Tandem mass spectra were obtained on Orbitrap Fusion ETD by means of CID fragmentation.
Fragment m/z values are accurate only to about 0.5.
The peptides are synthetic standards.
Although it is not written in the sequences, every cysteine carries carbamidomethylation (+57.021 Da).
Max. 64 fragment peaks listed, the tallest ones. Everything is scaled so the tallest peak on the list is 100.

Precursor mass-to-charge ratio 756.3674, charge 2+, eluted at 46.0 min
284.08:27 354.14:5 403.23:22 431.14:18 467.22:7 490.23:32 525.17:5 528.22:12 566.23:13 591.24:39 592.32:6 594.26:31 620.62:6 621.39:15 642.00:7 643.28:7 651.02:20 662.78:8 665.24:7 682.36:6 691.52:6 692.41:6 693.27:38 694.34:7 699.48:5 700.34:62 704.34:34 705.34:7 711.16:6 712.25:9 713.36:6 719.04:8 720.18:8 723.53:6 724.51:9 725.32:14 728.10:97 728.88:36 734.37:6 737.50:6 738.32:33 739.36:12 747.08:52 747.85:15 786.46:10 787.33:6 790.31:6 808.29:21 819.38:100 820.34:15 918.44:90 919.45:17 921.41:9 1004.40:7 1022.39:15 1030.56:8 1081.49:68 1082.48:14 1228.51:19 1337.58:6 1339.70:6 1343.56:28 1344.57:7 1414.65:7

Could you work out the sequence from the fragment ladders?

Precursor: m/z 756.3674; charge: 2+; neutral mass: 1510.720 Da.

y series, read from the C-terminus, beginning at water plus a proton (19.018):
y ion 403.23: +384.21 = an unresolved gap
y ion 490.23: +87.00 = S
y ion 591.24: +101.01 = T
y ion 704.34: +113.10 = L/I
y ion 819.38: +115.04 = D
y ion 918.44: +99.06 = V
y ion 1081.49: +163.05 = Y
y ion 1228.51: +147.02 = F
y ion 1343.56: +115.05 = D
y ion 1414.65: +71.09 = A
MH+ - last y ion: 97.08 = P

b series from the N-terminal end, starting value H+ (1.007):
b ion 284.08: +283.07 = maybe P + W; order not shown
b ion 431.14: +147.06 = F
b ion 594.26: +163.12 = Y
b ion 693.27: +99.01 = V
b ion 808.29: +115.02 = D
b ion 921.41: +113.12 = L/I
b ion 1022.39: +100.98 = T
b ion 1337.58: +315.19 = maybe E + W; order not shown
Last b ion to MH+ minus water: 156.14 = R

From b 1337.58, y 403.23 and the neutral mass: 228.08 = maybe D + L/I, or E + V, or M + P, or N + N; order not shown

Partial sequence: PADFYVDLTS[gap 228.08]R. I and L are not distinguished.

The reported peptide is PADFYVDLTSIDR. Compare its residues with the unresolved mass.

228.08: ID, 228.111 by calculation
The peptide's calculated mass is 1510.730 Da.

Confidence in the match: high
Matched peaks: b3 284.08 | y3 403.23 | b4 431.14 | y4 490.23 | a5 566.23 | y5 591.24 | y5 M+1 592.32 | b5 594.26 | a6 665.24 | b6 693.27 | b6 M+1 694.34 | y6 704.34 | y6 M+1 705.34 | parent-18^2+ 747.08 | b7-18 790.31 | b7 808.29 | y7 819.38 | y7 M+1 820.34 | y8 918.44 | y8 M+1 919.45 | b8 921.41 | b9-18 1004.40 | b9 1022.39 | y9 1081.49 | y9 M+1 1082.48 | y10 1228.51 | b12 1337.58 | y11 1343.56 | y11 M+1 1344.57 | y12 1414.65